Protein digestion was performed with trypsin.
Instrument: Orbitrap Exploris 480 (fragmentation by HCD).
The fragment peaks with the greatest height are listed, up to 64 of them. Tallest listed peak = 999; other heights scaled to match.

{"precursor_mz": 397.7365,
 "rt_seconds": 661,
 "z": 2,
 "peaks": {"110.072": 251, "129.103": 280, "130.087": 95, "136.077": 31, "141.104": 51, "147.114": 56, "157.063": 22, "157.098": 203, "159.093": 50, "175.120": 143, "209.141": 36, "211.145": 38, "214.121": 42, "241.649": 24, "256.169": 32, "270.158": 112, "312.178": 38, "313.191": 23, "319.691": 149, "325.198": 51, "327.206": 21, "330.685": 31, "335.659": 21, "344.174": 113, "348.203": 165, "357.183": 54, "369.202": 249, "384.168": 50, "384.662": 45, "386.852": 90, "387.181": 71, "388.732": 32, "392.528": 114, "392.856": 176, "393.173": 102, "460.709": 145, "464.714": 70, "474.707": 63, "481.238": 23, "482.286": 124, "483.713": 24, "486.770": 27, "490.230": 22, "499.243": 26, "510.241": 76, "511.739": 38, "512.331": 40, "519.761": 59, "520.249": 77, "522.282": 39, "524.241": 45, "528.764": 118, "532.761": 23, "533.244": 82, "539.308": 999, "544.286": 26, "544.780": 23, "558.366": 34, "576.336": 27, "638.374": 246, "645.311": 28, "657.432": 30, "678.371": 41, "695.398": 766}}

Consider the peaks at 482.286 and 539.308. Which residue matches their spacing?
They sit 57.022 apart, and that matches glycine (G) (residue mass 57.021).

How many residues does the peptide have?
Residues: 8.

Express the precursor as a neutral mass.
Using (m/z − 1.00728) × 2, the mass is 793.458 Da.

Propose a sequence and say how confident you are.
VGVGLGHR
Assignment confidence: very high
Other possibilities: none

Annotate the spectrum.
- y1, 175.120
- y2, 312.178
- y3, 369.202
- y4, 482.286
- y4(2+), 241.649
- y5, 539.308
- y5(2+), 270.158
- y6, 638.374
- y6(2+), 319.691
- y7, 695.398
- y7(2+), 348.203
- b2, 157.098
- b3, 256.169
- b4, 313.191
- y5-NH3, 522.282
- y7-NH3, 678.371
- a2, 129.103
- p-H2O(2+), 388.732
- internal GVG, 214.121
- internal GVGL, 327.206
- immonium H, 110.072

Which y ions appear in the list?
y1, y2, y3, y4, y5, y6 and y7.

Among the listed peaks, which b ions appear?
b2, b3 and b4.

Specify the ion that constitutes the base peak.
m/z 539.308 is identified as y5, representing the last 5 residues (GLGHR), charge 1+.

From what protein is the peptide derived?
asparagine synthase (glutamine-hydrolyzing) (asnB, A0A4P6HQK1, Solidesulfovibrio carbinolicus), residues 46 to 53.